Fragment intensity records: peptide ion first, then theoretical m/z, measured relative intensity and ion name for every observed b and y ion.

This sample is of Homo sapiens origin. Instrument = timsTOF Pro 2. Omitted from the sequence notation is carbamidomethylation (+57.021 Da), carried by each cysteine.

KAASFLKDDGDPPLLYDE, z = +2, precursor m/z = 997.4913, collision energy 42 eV
```text
[846.424,70] <y7>
[861.483,100] <b8>
[976.510,75] <b9>
[1148.558,48] <b11>
[1489.706,25] <y13>
```

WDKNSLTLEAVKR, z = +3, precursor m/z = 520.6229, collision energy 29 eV
```text
[237.163,76] <y4++>
[301.685,72] <y5++>
[303.214,10] <y2>
[316.145,50] <b5++>
[358.227,11] <y6++>
[402.282,53] <y3>
[423.211,31] <b7++>
[473.319,100] <y4>
[544.275,8] <b9++>
[565.830,49] <y10++>
[602.362,87] <y5>
[629.327,17] <b11++>
[629.878,60] <y11++>
[631.283,23] <b5>
[687.391,40] <y12++>
[715.446,58] <y6>
[816.494,31] <y7>
[929.578,12] <y8>
[1016.610,22] <y9>
[1130.653,30] <y10>
```

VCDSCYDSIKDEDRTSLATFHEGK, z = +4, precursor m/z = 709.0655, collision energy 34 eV
```text
[147.113,82] <y1>
[260.106,100] <b2>
[333.177,73] <y3>
[359.680,57] <y6++>
[375.133,56] <b3>
[395.198,62] <y7++>
[470.236,69] <y4>
[622.196,48] <b5>
[623.831,95] <y11++>
[681.344,56] <y12++>
[718.352,56] <y6>
[745.865,36] <y13++>
[785.259,38] <b6>
[789.389,87] <y7>
[794.301,13] <b13++>
[803.379,81] <y14++>
[867.426,49] <y15++>
[902.473,31] <y8>
[923.968,92] <y16++>
[966.391,48] <b16++>
[967.484,58] <y17++>
[1024.998,35] <y18++>
[1090.553,31] <y10>
[1106.529,58] <y19++>
[1186.545,31] <y20++>
[1230.061,74] <y21++>
[1361.681,66] <y12>
```

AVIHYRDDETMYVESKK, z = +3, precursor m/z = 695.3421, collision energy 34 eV
```text
[275.208,22] <y2>
[284.197,43] <b3>
[362.240,60] <y3>
[370.714,34] <b6++>
[421.256,31] <b4>
[442.731,29] <y7++>
[485.741,100] <b8++>
[491.282,51] <y4>
[493.255,91] <y8++>
[550.262,54] <b9++>
[557.776,34] <y9++>
[584.319,13] <b5>
[590.351,92] <y5>
[600.786,73] <b10++>
[666.306,38] <b11++>
[747.838,23] <b12++>
[750.854,39] <y12++>
[753.414,62] <y6>
[797.372,13] <b13++>
[832.385,51] <y13++>
[861.893,35] <b14++>
[884.455,11] <y7>
[900.915,10] <y14++>
[957.457,58] <y15++>
[969.457,12] <b16++>
[1099.517,38] <b9>
[1114.545,50] <y9>
[1200.564,10] <b10>
[1229.572,43] <y10>
[1331.605,28] <b11>
[1494.668,11] <b12>
```

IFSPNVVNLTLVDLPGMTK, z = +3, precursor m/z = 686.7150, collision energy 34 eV
```text
[436.222,100] <y4>
[533.275,52] <y5>
[757.424,34] <b7>
[860.455,25] <y8>
[1074.586,47] <y10>
[1187.670,41] <y11>
```

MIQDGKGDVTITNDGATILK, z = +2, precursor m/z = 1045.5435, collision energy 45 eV
```text
[373.190,100] <b3>
[373.281,98] <y3>
[474.329,33] <y4>
[488.217,31] <b4>
[545.366,13] <y5>
[602.387,76] <y6>
[673.334,12] <b6>
[717.414,69] <y7>
[730.355,47] <b7>
[845.382,69] <b8>
[932.505,38] <y9>
[944.451,28] <b9>
[1045.498,12] <b10>
[1045.589,12] <y10>
[1245.705,13] <y12>
[1259.630,38] <b12>
[1360.732,26] <y13>
[1417.753,31] <y14>
[1488.700,12] <b14>
```

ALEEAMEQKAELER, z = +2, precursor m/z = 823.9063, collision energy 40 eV
```text
[185.128,12] <b2>
[304.162,31] <y2>
[314.171,43] <b3>
[417.246,54] <y3>
[443.214,44] <b4>
[514.251,72] <b5>
[546.288,83] <y4>
[617.325,87] <y5>
[645.291,37] <b6>
[745.420,83] <y6>
[774.334,8] <b7>
[873.479,79] <y7>
[902.392,17] <b8>
[1002.521,100] <y8>
[1030.487,8] <b9>
[1101.525,15] <b10>
[1133.562,75] <y9>
[1204.599,58] <y10>
[1230.567,14] <b11>
[1333.642,39] <y11>
[1343.651,9] <b12>
[1462.684,19] <y12>
[1472.694,14] <b13>
```

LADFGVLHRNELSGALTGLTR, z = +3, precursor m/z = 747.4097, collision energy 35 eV
```text
[505.283,84] <b9++>
[547.320,80] <y5>
[562.304,80] <b10++>
[603.314,38] <b6>
[626.825,84] <b11++>
[683.367,58] <b12++>
[694.386,68] <y13++>
[755.394,49] <b14++>
[762.916,88] <y14++>
[788.462,34] <y8>
[819.458,28] <y15++>
[853.457,34] <b8>
[875.495,64] <y9>
[897.503,31] <y17++>
[897.979,100] <b17++>
[971.037,66] <y18++>
[1028.550,18] <y19++>
```

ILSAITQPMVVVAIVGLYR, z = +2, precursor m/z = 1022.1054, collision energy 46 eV
```text
[314.207,15] <b3>
[338.182,8] <y2>
[385.245,100] <b4>
[451.266,25] <y3>
[498.329,62] <b5>
[508.288,17] <y4>
[599.376,45] <b6>
[607.356,30] <y5>
[720.440,8] <y6>
[727.435,33] <b7>
[791.477,42] <y7>
[824.488,21] <b8>
[890.546,35] <y8>
[989.614,16] <y9>
[1054.597,16] <b10>
[1088.683,15] <y10>
[1153.665,41] <b11>
[1316.776,42] <y12>
[1444.834,16] <y13>
[1545.882,7] <y14>
```

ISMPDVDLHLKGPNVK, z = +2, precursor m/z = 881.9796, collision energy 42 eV
```text
[332.164,20] <b3>
[360.224,57] <y3>
[457.277,33] <y4>
[514.298,100] <y5>
[544.244,39] <b5>
[642.393,39] <y6>
[643.312,9] <b6>
[755.477,34] <y7>
[758.339,19] <b7>
[871.423,9] <b8>
[892.536,50] <y8>
[1005.620,21] <y9>
[1008.482,23] <b9>
[1120.647,21] <y10>
[1121.566,39] <b10>
[1219.716,9] <y11>
[1249.661,9] <b11>
[1334.743,10] <y12>
[1431.795,37] <y13>
```

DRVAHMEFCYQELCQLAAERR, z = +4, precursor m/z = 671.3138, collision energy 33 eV
```text
[290.154,49] <b5++>
[355.674,42] <b6++>
[420.195,47] <b7++>
[422.243,11] <y7++>
[442.241,40] <b4>
[493.729,48] <b8++>
[502.259,30] <y8++>
[531.300,100] <y4>
[573.745,28] <b9++>
[579.300,82] <b5>
[687.351,48] <y11++>
[719.306,87] <b11++>
[768.883,38] <y12++>
[783.827,21] <b12++>
[839.383,32] <b7>
[848.898,20] <y13++>
[922.433,50] <y14++>
[986.451,39] <b8>
[986.954,24] <y15++>
[1052.474,41] <y16++>
```